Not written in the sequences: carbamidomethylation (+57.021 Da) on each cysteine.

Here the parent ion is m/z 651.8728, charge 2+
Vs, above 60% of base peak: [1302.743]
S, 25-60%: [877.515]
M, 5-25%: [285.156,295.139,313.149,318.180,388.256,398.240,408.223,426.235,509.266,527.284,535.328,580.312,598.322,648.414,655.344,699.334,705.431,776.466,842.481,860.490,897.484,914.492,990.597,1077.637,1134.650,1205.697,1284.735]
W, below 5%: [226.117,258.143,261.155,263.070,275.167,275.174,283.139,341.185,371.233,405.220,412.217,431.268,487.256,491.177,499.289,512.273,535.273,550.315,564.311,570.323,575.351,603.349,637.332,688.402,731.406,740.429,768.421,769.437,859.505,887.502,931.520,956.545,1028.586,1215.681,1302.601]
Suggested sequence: PAGSITAGLFLQK (prob. 0.99)
PTMs: none | Formula: C60H99N15O17 | Calculated monoisotopic mass: 1301.7343 Da | Intensity explained: 83% | Protein's organism: Caulobacter vibrioides | Measured neutral mass: 1301.731 Da
Annotated peaks: {"b3": 226.117, "y2-NH3": 258.143, "y2": 275.174, "a4": 285.156, "b4-H2O": 295.139, "b4": 313.149, "int(GLF)": 318.180, "y3-NH3": 371.233, "y3": 388.256, "a5": 398.240, "b5-H2O": 408.223, "b5": 426.235, "int(GLFL)": 431.268, "a6": 499.289, "b6-H2O": 509.266, "b6": 527.284, "y4": 535.328, "a7": 570.323, "b7-H2O": 580.312, "b7": 598.322, "y12^2": 603.349, "b8-H2O": 637.332, "y5": 648.414, "b8": 655.344, "y6-NH3": 688.402, "y6": 705.431, "a9": 740.429, "b9": 768.421, "y7": 776.466, "y8-H2O": 859.505, "y8-NH3": 860.490, "y8": 877.515, "b10-H2O": 897.484, "y9": 990.597, "b11": 1028.586, "y10": 1077.637, "y11": 1134.650, "y12": 1205.697, "p": 1302.743}

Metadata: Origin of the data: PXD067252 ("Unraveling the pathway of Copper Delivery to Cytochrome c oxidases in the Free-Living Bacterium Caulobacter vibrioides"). Sample: Caulobacter vibrioides NA1000. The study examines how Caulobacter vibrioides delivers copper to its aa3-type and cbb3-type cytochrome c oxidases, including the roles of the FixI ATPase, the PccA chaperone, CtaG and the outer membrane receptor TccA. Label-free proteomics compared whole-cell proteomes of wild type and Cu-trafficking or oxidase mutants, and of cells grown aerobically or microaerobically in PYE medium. Recorded for this sample: strain: NA1000; material: whole cells. Digestion protease: trypsin. Recorded on timsTOF Pro.